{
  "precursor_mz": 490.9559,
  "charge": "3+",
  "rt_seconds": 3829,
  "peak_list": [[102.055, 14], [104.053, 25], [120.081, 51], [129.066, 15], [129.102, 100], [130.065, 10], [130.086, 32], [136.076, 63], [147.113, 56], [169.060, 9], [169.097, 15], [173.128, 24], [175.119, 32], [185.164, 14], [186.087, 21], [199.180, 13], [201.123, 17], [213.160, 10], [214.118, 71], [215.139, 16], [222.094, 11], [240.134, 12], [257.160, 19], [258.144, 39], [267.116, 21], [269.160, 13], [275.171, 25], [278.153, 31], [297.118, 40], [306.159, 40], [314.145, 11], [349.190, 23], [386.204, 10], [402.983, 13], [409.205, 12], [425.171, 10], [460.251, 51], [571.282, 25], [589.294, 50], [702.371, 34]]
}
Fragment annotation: {"y1": 147.113, "y2": 275.171, "y4": 460.251, "y5": 589.294, "y6": 702.371, "y1-H2O": 129.102, "y1-NH3": 130.086, "y2-H2O": 257.160, "y2-NH3": 258.144, "y3-NH3": 386.204, "y5-H2O": 571.282, "a2": 201.123, "internal-GQQ": 314.145, "immonium E": 102.055}
Interpretation: LDKVLSLLEGQQK - 0.90
Formula: C65H115N17O21; Theoretical neutral mass: 1469.8453 Da; Error: +0.4 ppm; Matched intensity: 44%; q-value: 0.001; Source protein: Polyhydroxyalkanoic acid synthase, PhaR subunit (phaR, A0A0B6AHX9); Protein positions: 130-142; Species: Priestia megaterium; Order taken from the database: L1-L7, G10-Q11

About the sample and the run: The sample originates from Priestia megaterium NBRC 15308 = ATCC 14581. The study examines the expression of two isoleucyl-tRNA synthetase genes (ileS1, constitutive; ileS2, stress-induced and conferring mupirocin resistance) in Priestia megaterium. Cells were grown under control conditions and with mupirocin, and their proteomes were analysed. Recorded for this sample: strain: NBRC 15308 (ATCC 14581). The sample was digested using trypsin. MS/MS acquired on Q Exactive.